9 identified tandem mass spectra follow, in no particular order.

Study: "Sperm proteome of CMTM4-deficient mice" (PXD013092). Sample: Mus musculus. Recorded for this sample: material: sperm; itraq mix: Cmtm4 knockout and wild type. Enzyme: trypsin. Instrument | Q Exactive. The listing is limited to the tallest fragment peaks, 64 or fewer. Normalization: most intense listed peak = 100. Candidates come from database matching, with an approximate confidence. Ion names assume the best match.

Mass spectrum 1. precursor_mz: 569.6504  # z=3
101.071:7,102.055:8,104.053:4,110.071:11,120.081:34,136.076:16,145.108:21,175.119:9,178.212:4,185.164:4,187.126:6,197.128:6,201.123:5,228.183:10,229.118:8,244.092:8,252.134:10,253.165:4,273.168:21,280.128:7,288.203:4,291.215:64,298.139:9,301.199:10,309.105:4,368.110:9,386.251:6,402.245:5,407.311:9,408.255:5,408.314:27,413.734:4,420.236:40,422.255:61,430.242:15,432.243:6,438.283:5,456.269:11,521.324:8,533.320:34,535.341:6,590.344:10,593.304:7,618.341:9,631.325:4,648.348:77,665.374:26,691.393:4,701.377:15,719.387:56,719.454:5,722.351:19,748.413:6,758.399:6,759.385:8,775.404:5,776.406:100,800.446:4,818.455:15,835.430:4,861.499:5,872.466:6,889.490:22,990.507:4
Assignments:
* 291.215 = y1 +K[iTRAQ4plex]
* 422.255 = y2 +M
* 521.324 = y3 +V
* 590.344 = y4 +S[Dehydrated]
* 719.387 = y5 +E
* 818.455 = y6 +V
* 273.168 = b1 +[iTRAQ4plex]-Q
* 420.236 = b2 +F
* 533.320 = b3 +I
* 648.348 = b4 +D
* 776.406 = b5 +Q
* 889.490 = b6 +L
* 701.377 = y5-H2O
* 800.446 = y6-H2O
* 631.325 = b4-NH3
* 758.399 = b5-H2O
* 759.385 = b5-NH3
* 872.466 = b6-NH3
* 748.413 = a5
* 861.499 = a6
* 201.123 = internal ID-CO
* 229.118 = internal ID
* 244.092 = internal DQ
* 280.128 = internal VES[Dehydrated]-H2O
* 298.139 = internal VES[Dehydrated]
* 101.071 = immonium Q
* 102.055 = immonium E
* 104.053 = immonium M
* 120.081 = immonium F
* 145.108 = whole tag
Call: [iTRAQ4plex]-QFIDQLVES[Dehydrated]VMK[iTRAQ4plex]
Confidence in the match: 85%
Close rivals: [iTRAQ4plex]-QFIDQLVE[Dehydrated]SVMK[iTRAQ4plex] (5%)
Precursor neutral mass: 1705.929 Da

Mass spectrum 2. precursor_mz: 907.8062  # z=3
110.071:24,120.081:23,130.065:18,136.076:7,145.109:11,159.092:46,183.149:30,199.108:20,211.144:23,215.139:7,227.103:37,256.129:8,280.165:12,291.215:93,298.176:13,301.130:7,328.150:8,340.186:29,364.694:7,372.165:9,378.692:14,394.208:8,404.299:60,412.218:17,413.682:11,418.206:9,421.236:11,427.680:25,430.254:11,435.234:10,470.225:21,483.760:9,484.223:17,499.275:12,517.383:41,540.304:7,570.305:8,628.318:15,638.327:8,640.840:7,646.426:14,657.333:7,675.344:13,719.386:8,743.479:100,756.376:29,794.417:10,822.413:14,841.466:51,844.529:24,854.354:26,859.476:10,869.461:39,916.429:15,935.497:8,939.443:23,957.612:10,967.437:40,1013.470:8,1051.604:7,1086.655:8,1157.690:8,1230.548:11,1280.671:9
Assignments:
* 291.215 = y1 +K[iTRAQ4plex]
* 404.299 = y2 +L
* 517.383 = y3 +L
* 646.426 = y4 +E
* 743.479 = y5 +P
* 844.529 = y6 +T
* 957.612 = y7 +L
* 1086.655 = y8 +E
* 1157.690 = y9 +A
* 430.254 = b2 +[iTRAQ4plex]-ER
* 854.354 = b5 +S[Phospho]EQ
* 427.680 = b5++
* 967.437 = b6 +I
* 484.223 = b6++
* 939.443 = b14++
* 499.275 = b3-H3PO4
* 628.318 = b4-H3PO4
* 756.376 = b5-H3PO4
* 378.692 = b5-H3PO4++
* 869.461 = b6-H3PO4
* 435.234 = b6-H3PO4++
* 483.760 = b7-H3PO4++
* 540.304 = b8-H3PO4++
* 1280.671 = b10-H3PO4
* 640.840 = b10-H3PO4++
* 183.149 = internal IP-CO
* 199.108 = internal TP
* 211.144 = internal IP
* 215.139 = internal LT
* 227.103 = internal PE
* 280.165 = internal PLS-H2O
* 298.176 = internal PLS
* 301.130 = internal NW
* 328.150 = internal TPE
* 340.186 = internal PEL
* 372.165 = internal NWA
* 412.218 = internal PLSN
* 159.092 = immonium W
* 145.109 = whole tag
Call: [iTRAQ4plex]-ERS[Phospho]EQIPLSNWAELTPELLK[iTRAQ4plex]
Confidence in the match: 98%
Source protein: Ropporin-1 (Ropn1, Q9ESG2) | Precursor neutral mass: 2720.397 Da

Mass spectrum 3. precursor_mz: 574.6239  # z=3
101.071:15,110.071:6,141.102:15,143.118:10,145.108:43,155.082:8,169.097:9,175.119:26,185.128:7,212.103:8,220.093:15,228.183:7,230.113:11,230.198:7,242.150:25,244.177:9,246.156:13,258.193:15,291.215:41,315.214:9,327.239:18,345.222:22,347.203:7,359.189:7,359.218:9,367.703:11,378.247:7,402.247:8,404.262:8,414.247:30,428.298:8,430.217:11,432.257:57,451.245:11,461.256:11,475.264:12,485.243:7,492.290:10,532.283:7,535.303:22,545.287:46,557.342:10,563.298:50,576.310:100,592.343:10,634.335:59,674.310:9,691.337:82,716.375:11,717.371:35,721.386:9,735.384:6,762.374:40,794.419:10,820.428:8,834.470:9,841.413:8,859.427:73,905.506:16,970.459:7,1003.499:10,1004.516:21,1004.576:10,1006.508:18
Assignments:
* 175.119 = y1 +R
* 347.203 = y3 +AT
* 475.264 = y4 +Q
* 576.310 = y5 +T
* 691.337 = y6 +N[Deamidated]
* 762.374 = y7 +A
* 859.427 = y8 +P
* 430.217 = y8++
* 258.193 = b1 +[iTRAQ4plex]-I
* 345.222 = b2 +S
* 432.257 = b3 +S
* 563.298 = b4 +M
* 634.335 = b5 +A
* 735.384 = b6 +T
* 674.310 = y6-NH3
* 841.413 = y8-H2O
* 970.459 = y9-NH3
* 485.243 = y9-H2O++
* 414.247 = b3-H2O
* 545.287 = b4-H2O
* 717.371 = b6-H2O
* 230.198 = a1
* 404.262 = a3
* 535.303 = a4
* 141.102 = internal PA-CO
* 169.097 = internal PA
* 212.103 = internal TQ-H2O
* 230.113 = internal TQ
* 101.071 = immonium Q
* 145.108 = whole tag
Call: [iTRAQ4plex]-ISSMATQPAN[Deamidated]TQATR
Confidence in the match: 99%
Source protein: Sperm equatorial segment protein 1 (Spesp1, Q9D5A0) | Precursor neutral mass: 1720.850 Da

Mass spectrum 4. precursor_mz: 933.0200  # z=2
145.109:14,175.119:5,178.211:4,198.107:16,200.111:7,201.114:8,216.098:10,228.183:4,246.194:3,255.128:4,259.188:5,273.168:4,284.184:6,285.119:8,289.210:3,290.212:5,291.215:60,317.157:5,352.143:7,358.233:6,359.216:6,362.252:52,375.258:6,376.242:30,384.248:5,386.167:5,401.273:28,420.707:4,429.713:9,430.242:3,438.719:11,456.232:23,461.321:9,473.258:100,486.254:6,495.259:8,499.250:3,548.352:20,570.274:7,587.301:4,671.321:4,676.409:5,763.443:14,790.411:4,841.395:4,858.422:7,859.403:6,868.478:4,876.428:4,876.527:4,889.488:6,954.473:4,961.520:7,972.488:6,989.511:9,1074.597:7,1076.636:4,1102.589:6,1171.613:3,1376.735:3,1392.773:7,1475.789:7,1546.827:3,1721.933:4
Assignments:
* 291.215 = y1 +K[iTRAQ4plex]
* 362.252 = y2 +A
* 461.321 = y3 +V
* 548.352 = y4 +S
* 676.409 = y5 +Q
* 763.443 = y6 +S
* 876.527 = y7 +L
* 1076.636 = y9 +SL
* 1392.773 = y12 +NTT
* 358.233 = b2 +[iTRAQ4plex]-RG
* 473.258 = b3 +N[Deamidated]
* 587.301 = b4 +N
* 876.428 = b7 +TTS
* 438.719 = b7++
* 989.511 = b8 +L
* 495.259 = b8++
* 1102.589 = b9 +L
* 1546.827 = y14-H2O
* 456.232 = b3-NH3
* 570.274 = b4-NH3
* 671.321 = b5-NH3
* 858.422 = b7-H2O
* 859.403 = b7-NH3
* 429.713 = b7-H2O++
* 972.488 = b8-NH3
* 486.254 = b8-H2O++
* 1171.613 = b10-H2O
* 961.520 = a8
* 1074.597 = a9
* 216.098 = internal NT
* 145.109 = whole tag
Call: [iTRAQ4plex]-RGN[Deamidated]NTTSLLSQSVAK[iTRAQ4plex]
Confidence in the match: 95%
Source protein: Cytochrome b-c1 complex subunit 2, mitochondrial (Uqcrc2, Q9DB77) | Precursor neutral mass: 1864.025 Da

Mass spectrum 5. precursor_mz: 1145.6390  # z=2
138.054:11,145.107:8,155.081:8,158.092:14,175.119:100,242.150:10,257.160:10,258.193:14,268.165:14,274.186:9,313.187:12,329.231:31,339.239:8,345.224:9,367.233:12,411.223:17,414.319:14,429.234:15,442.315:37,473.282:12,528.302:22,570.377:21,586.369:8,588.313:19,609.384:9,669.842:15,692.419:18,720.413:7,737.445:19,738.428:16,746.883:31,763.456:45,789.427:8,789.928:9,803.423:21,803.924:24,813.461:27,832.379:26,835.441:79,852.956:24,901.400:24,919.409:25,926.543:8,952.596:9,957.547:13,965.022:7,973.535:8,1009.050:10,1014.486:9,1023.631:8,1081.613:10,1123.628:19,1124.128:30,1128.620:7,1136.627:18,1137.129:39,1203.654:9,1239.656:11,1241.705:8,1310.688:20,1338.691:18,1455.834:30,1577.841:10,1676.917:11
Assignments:
* 175.119 = y1 +R
* 274.186 = y2 +V
* 345.224 = y3 +A
* 473.282 = y4 +Q
* 586.369 = y5 +I
* 952.596 = y9
* 1023.631 = y10 +A
* 1241.705 = y12 +SM
* 1455.834 = y14 +LT
* 258.193 = b1 +[iTRAQ4plex]-L
* 329.231 = b2 +A
* 442.315 = b3 +L
* 570.377 = b4 +Q
* 835.441 = b6 +QD[Cation:Na]
* 1338.691 = b11
* 158.092 = y1-NH3
* 257.160 = y2-NH3
* 414.319 = a3
* 1310.688 = a11
* 1137.129 = precursor-NH3++
* 155.081 = internal PG
* 242.150 = internal LQ
* 268.165 = internal PGL
* 313.187 = internal ALQ
* 367.233 = internal PGLV
Call: [iTRAQ4plex]-LALQQDLTSMAPGLVIQAVR plus a sodium ion in place of a proton (+21.982 Da), site not determined
Confidence in the match: 90%
Source protein: Erlin-2 (Erlin2, Q8BFZ9) | Precursor neutral mass: 2289.263 Da

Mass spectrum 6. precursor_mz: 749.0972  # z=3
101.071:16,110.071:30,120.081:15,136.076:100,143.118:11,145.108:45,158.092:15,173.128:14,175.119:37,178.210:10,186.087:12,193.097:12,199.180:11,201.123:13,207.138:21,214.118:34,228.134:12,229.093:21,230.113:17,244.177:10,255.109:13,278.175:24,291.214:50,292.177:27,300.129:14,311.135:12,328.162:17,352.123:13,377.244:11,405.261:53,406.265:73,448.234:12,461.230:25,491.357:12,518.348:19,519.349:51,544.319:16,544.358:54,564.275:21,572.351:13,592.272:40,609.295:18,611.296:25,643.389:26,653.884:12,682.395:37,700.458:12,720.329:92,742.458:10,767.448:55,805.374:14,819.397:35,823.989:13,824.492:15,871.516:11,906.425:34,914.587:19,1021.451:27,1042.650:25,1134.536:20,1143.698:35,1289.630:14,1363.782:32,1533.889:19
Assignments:
* 291.214 = y1 +K[iTRAQ4plex]
* 544.358 = y4 +PGV
* 700.458 = y5 +R
* 914.587 = y7 +TL
* 1042.650 = y8 +Q
* 1143.698 = y9 +T
* 572.351 = y9++
* 653.884 = y10++ +Y
* 1363.782 = y11 +G
* 682.395 = y11++
* 1533.889 = y13 +GL
* 767.448 = y13++
* 823.989 = y14++ +I
* 214.118 = b2 +VN
* 328.162 = b3 +N
* 311.135 = b3-NH3
* 228.134 = internal GLG
* 300.129 = internal NNA
* 101.071 = immonium Q
* 136.076 = immonium Y
* 145.108 = whole tag
* 824.492 = y14++ isotope
Call: VNNASLIGLGYTQTLRPGVK[iTRAQ4plex]
Confidence in the match: 99%
Source protein: Non-selective voltage-gated ion channel VDAC3 (Vdac3, Q60931) | Precursor neutral mass: 2244.270 Da

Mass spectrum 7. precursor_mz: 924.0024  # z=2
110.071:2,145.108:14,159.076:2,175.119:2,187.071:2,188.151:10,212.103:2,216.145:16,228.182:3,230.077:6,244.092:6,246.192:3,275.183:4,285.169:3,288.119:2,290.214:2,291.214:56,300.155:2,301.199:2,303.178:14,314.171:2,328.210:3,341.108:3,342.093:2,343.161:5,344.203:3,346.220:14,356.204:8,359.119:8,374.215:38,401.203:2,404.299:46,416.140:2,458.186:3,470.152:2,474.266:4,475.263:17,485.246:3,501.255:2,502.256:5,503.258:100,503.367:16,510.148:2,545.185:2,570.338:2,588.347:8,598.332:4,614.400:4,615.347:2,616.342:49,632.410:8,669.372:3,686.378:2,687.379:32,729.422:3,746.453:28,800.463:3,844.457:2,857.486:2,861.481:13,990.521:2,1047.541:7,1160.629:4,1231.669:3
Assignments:
* 291.214 = y1 +K[iTRAQ4plex]
* 404.299 = y2 +L
* 503.367 = y3 +V
* 632.410 = y4 +E
* 746.453 = y5 +N
* 861.481 = y6 +N[Deamidated]
* 990.521 = y7 +E
* 1047.541 = y8 +G
* 1160.629 = y9 +L
* 1231.669 = y10 +A
* 216.145 = b1 +[iTRAQ4plex]-A
* 303.178 = b2 +S
* 374.215 = b3 +A
* 503.258 = b4 +E
* 616.342 = b5 +L
* 687.379 = b6 +A
* 800.463 = b7 +L
* 857.486 = b8 +G
* 614.400 = y4-H2O
* 729.422 = y5-NH3
* 844.457 = y6-NH3
* 285.169 = b2-H2O
* 356.204 = b3-H2O
* 485.246 = b4-H2O
* 598.332 = b5-H2O
* 669.372 = b6-H2O
* 188.151 = a1
* 275.183 = a2
* 346.220 = a3
* 475.263 = a4
* 588.347 = a5
* 159.076 = internal SA
* 187.071 = internal GE
* 230.077 = internal N[Deamidated]N
* 244.092 = internal NE
* 288.119 = internal SAE
* 300.155 = internal LGE
* 314.171 = internal AEL
* 341.108 = internal EN[Deamidated]N-H2O
* 343.161 = internal NEV
* 359.119 = internal EN[Deamidated]N
* 401.203 = internal SAEL
* 416.140 = internal GEN[Deamidated]N
* 458.186 = internal N[Deamidated]NEV
* 145.108 = whole tag
Call: [iTRAQ4plex]-ASAELALGEN[Deamidated]NEVLK[iTRAQ4plex]
Confidence in the match: 95%
Source protein: Aspartate aminotransferase, mitochondrial (Got2, P05202) | Precursor neutral mass: 1845.990 Da

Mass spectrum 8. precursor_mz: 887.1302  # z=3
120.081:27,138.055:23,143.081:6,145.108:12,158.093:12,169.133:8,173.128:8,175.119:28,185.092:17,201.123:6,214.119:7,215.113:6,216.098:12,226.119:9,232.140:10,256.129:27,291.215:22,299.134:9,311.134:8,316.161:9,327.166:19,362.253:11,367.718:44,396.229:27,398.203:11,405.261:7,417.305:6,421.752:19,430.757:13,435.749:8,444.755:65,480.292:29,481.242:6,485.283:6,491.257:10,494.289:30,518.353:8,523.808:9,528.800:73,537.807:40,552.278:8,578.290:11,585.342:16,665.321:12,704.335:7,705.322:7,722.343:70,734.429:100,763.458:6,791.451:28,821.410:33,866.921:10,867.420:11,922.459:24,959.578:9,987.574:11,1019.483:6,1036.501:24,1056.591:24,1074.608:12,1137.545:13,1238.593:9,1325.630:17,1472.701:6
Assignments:
* 175.119 = y1 +R
* 232.140 = y2 +G
* 491.257 = y5 +GTT
* 578.290 = y6 +S
* 665.321 = y7 +S
* 722.343 = y8 +G
* 821.410 = y9 +V
* 922.459 = y10 +T
* 1036.501 = y11 +N
* 1137.545 = y12 +T
* 1238.593 = y13 +T
* 1325.630 = y14 +S
* 1472.701 = y15 +F
* 417.305 = b1 +[iTRAQ4plex]-K[iTRAQ4plex]
* 518.353 = b2 +T
* 734.429 = b4 +TN[Deamidated]
* 367.718 = b4++
* 791.451 = b5 +G
* 396.229 = b5++
* 444.755 = b6++ +P
* 987.574 = b7 +V
* 494.289 = b7++
* 1074.608 = b8 +S
* 537.807 = b8++
* 158.093 = y1-NH3
* 215.113 = y2-NH3
* 316.161 = y3-NH3
* 704.335 = y8-H2O
* 705.322 = y8-NH3
* 1019.483 = y11-NH3
* 435.749 = b6-H2O++
* 485.283 = b7-H2O++
* 1056.591 = b8-H2O
* 528.800 = b8-H2O++
* 585.342 = b9-H2O++
* 763.458 = a5
* 959.578 = a7
* 173.128 = internal SL-CO
* 201.123 = internal SL
* 216.098 = internal TN
* 120.081 = immonium F
* 145.108 = whole tag
Call: [iTRAQ4plex]-K[iTRAQ4plex]TTN[Deamidated]GPVSLFSTTNTVGSSGTTGR
Confidence in the match: 98%
Source protein: Protein MENT (Ment, Q569E4) | Precursor neutral mass: 2658.369 Da

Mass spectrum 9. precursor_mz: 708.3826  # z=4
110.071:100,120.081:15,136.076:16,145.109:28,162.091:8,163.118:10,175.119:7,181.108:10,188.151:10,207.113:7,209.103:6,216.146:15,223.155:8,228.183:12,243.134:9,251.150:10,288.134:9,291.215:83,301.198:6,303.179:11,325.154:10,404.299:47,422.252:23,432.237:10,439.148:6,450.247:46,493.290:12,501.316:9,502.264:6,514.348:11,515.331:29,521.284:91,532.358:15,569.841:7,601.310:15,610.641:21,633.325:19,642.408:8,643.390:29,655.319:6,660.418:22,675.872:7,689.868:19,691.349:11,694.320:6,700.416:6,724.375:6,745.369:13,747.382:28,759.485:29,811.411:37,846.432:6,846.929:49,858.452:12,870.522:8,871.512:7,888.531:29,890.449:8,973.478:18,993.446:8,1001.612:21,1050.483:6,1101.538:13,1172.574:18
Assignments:
* 291.215 = y1 +K[iTRAQ4plex]
* 404.299 = y2 +L
* 532.358 = y3 +Q
* 660.418 = y4 +Q
* 759.485 = y5 +V
* 888.531 = y6 +E
* 1001.612 = y7 +L
* 569.841 = y8++ +H
* 216.146 = b1 +[iTRAQ4plex]-A
* 303.179 = b2 +S
* 450.247 = b3 +F
* 521.284 = b4 +A
* 993.446 = b8
* 633.325 = b9++ +K[iTRAQ4plex]
* 689.868 = b10++ +L
* 747.382 = b11++ +N[Deamidated]
* 811.411 = b12++ +Q
* 846.929 = b13++ +A
* 610.641 = b14+++ +H
* 691.349 = b16+++ +LE
* 724.375 = b17+++ +V
* 514.348 = y3-H2O
* 515.331 = y3-NH3
* 642.408 = y4-H2O
* 643.390 = y4-NH3
* 870.522 = y6-H2O
* 432.237 = b3-H2O
* 188.151 = a1
* 422.252 = a3
* 493.290 = a4
* 181.108 = internal AH-CO
* 209.103 = internal AH
* 223.155 = internal HL-CO
* 243.134 = internal LE
* 251.150 = internal HL
* 501.316 = internal DK[iTRAQ4plex]L
* 745.369 = internal PMEDK[iTRAQ4plex]
* 858.452 = internal PMEDK[iTRAQ4plex]L
* 110.071 = immonium H
* 120.081 = immonium F
* 145.109 = whole tag
Call: [iTRAQ4plex]-ASFAPMEDK[iTRAQ4plex]LN[Deamidated]QAHLEVQQLK[iTRAQ4plex]
Confidence in the match: 98%
Source protein: Outer dense fiber protein 2 (Odf2, A3KGV1) | Precursor neutral mass: 2829.501 Da